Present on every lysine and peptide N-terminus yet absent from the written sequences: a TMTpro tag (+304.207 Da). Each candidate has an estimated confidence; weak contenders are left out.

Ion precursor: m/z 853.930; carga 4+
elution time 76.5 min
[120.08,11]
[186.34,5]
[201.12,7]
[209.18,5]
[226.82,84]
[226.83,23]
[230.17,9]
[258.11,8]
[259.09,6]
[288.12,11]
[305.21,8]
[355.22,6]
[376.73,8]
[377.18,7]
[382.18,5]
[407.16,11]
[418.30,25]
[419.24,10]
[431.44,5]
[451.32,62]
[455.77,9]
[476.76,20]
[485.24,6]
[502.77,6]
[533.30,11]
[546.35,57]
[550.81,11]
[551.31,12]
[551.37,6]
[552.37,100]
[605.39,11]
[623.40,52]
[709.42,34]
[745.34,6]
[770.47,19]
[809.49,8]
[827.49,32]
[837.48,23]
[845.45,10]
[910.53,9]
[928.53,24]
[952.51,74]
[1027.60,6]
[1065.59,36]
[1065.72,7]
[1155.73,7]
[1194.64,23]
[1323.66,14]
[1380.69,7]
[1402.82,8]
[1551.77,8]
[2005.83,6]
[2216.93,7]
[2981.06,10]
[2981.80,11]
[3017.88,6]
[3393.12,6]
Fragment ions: immonium F (120.08), int VT (201.12), int QE (258.11), int EE (259.09), tag ion (305.21), y4-H2O++ (376.73), int TGFA (377.18), int YQD (407.16), b1 (418.30), y1 (451.32), y6-H2O++ (455.77), int QEQV (485.24), b2 (546.35), y2 (552.37), y3-H2O (605.39), y3 (623.40), b3 (709.42), y4 (770.47), y5-H2O (809.49), y5 (827.49), b4 (837.48), y6-H2O (910.53), y6 (928.53), b5 (952.51), y7 (1027.60), b6 (1065.59), b7 (1194.64), b8 (1323.66), b9 (1380.69)
First choice: IQYQDIEEGSTM(ox)QEQVDAVTGFATK [very strong]
Mods: oxidation on M12
Chemical formula: C135[13C]14H236N32[15N]4O52S
Calculated mass: 3411.7001 Da
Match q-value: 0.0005
Protein: DNA-directed RNA polymerase subunit beta' (rpoC, Q6MJ10)
Neutral mass: 3411.691 Da
Residues the ladder does not order: S10-A18

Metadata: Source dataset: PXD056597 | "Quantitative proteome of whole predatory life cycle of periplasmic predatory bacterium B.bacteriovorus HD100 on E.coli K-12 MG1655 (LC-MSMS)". Sample: Bdellovibrio bacteriovorus HD100. Sample details: strain: HD100 and K-12 MG1655; material: cell pellet; genotype: wild type; medium: Ca/HEPES buffer. The digestion used trypsin. Instrument of acquisition: Orbitrap Fusion Lumos.